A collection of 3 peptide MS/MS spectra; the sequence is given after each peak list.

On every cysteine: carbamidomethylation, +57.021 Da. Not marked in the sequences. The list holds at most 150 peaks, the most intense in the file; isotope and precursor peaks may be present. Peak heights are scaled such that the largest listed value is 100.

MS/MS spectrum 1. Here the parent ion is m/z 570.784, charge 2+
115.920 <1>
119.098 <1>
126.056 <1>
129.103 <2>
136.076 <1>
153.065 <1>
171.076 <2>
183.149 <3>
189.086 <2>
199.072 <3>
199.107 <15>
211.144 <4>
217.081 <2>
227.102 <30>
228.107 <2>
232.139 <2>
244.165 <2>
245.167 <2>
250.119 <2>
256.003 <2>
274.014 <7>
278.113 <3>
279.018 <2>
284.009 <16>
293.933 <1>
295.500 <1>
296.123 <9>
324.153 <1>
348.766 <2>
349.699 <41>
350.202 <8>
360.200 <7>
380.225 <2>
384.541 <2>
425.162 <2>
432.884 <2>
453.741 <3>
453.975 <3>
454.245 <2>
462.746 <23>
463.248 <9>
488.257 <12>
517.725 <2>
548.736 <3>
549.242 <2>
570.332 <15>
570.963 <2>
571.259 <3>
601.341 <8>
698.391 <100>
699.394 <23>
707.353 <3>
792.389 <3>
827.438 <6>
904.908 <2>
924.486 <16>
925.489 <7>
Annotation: 232.14 -> y2 +GR, 360.20 -> y3 +Q, 488.26 -> y4 +Q, 601.34 -> y5 +L, 698.39 -> y6 +P, 349.70 -> y6++, 827.44 -> y7 +E, 924.49 -> y8 +P, 462.75 -> y8++, 217.08 -> b2 +ES, 453.74 -> y8-H2O++, 199.07 -> b2-H2O, 296.12 -> b3-H2O, 425.16 -> b4-H2O, 189.09 -> a2, 183.15 -> int(PL-CO), 199.11 -> int(PE-CO), 211.14 -> int(PL), 227.10 -> int(PE), 324.15 -> int(PEP), 228.11 -> int(PE) isotope, 350.20 -> y6++ isotope, 454.25 -> y8-H2O++ isotope, 463.25 -> y8++ isotope, 699.39 -> y6 isotope, 925.49 -> y8 isotope
Best candidate: ESPEPLQQGR - very strong

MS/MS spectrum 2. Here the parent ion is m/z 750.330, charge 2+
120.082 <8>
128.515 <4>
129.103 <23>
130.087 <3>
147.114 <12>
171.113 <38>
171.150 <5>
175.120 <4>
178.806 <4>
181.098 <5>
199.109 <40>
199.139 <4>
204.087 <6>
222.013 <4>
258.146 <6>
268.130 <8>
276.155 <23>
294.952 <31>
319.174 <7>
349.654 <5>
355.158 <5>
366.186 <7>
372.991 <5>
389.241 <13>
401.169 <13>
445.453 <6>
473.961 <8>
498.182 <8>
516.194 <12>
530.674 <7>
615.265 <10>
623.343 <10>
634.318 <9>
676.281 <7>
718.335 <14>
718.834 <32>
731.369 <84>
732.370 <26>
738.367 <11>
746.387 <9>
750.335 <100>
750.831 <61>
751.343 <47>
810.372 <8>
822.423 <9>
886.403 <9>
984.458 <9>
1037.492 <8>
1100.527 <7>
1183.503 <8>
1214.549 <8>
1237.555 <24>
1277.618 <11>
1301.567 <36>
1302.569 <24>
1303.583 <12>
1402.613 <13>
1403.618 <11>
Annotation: 147.11 -> y1 +K, 276.16 -> y2 +E, 389.24 -> y3 +L, 623.34 -> y5 +SF, 738.37 -> y6 +D, 1301.57 -> y11, 1402.61 -> y12 +T, 199.11 -> b2 +PT, 401.17 -> b4 +SD, 516.19 -> b5 +D, 615.27 -> b6 +V, 129.10 -> y1-H2O, 130.09 -> y1-NH3, 181.10 -> b2-H2O, 268.13 -> b3-H2O, 498.18 -> b5-H2O, 171.11 -> a2, 258.15 -> a3, 718.34 -> parent-CH4SO++, 750.34 -> parent++, 120.08 -> immonium F, 750.83 -> parent++ isotope, 1302.57 -> y11 isotope, 1303.58 -> y11 2nd isotope, 1403.62 -> y12 isotope
Best candidate: PTSDDVM(ox)DSFLEK - very strong

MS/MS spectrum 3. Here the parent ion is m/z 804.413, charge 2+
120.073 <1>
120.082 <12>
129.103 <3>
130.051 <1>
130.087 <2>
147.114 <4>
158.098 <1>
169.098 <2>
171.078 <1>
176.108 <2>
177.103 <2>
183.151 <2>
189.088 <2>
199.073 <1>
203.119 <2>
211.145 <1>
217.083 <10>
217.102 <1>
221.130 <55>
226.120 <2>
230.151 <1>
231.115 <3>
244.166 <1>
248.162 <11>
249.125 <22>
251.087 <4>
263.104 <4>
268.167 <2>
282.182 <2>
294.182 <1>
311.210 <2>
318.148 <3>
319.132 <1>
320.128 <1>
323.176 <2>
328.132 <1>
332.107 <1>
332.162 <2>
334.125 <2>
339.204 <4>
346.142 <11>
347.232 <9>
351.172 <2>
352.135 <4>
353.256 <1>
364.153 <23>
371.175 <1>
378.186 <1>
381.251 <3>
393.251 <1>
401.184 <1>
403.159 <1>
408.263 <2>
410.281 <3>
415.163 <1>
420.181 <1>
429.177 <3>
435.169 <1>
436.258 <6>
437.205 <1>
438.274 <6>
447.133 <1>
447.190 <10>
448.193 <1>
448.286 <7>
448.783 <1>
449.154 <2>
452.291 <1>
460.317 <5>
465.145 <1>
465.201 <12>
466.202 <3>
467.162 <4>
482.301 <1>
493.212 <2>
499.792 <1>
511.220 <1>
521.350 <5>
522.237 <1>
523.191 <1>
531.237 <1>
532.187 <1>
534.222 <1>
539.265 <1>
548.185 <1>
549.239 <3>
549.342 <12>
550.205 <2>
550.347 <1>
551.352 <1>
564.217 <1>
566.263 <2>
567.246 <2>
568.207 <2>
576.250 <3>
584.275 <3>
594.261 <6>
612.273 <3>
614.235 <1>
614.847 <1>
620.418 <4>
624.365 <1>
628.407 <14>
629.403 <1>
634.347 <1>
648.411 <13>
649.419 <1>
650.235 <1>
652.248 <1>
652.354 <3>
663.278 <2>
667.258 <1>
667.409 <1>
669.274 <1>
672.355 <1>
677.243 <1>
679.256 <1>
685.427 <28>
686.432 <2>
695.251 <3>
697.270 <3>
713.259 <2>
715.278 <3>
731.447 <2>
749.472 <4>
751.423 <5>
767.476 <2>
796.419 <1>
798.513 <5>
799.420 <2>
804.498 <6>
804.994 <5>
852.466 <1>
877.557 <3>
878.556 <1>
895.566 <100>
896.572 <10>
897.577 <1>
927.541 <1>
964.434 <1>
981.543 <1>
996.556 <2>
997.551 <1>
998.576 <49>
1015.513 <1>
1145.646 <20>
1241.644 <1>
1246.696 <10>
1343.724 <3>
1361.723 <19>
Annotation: 147.11 -> y1 +K, 248.16 -> y2 +T, 347.23 -> y3 +V, 460.32 -> y4 +L, 628.41 -> y6 +PA, 685.43 -> y7 +G, 798.51 -> y8 +L, 895.57 -> y9 +P, 448.29 -> y9++, 652.35 -> y12++ +TFC, 713.26 -> b5, 129.10 -> y1-H2O, 130.09 -> y1-NH3, 230.15 -> y2-H2O, 877.56 -> y9-H2O, 695.25 -> b5-H2O, 226.12 -> int(GPA), 268.17 -> int(PLG), 282.18 -> int(PAL), 339.20 -> int(LGPA), 346.14 -> int(DTF-H2O), 364.15 -> int(DTF), 371.18 -> int(CPL), 381.25 -> int(PALV), 436.26 -> int(PLGPA), 482.30 -> int(PALVT), 549.34 -> int(PLGPAL), 120.08 -> immonium F, 448.78 -> y9++ isotope, 550.35 -> int(PLGPAL) isotope, 686.43 -> y7 isotope, 878.56 -> y9-H2O isotope, 896.57 -> y9 isotope, 897.58 -> y9 2nd isotope
Best candidate: (ac)-FDTFCPLGPALVTK - very strong

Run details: Sample origin: Homo sapiens. Fragmented using HCD.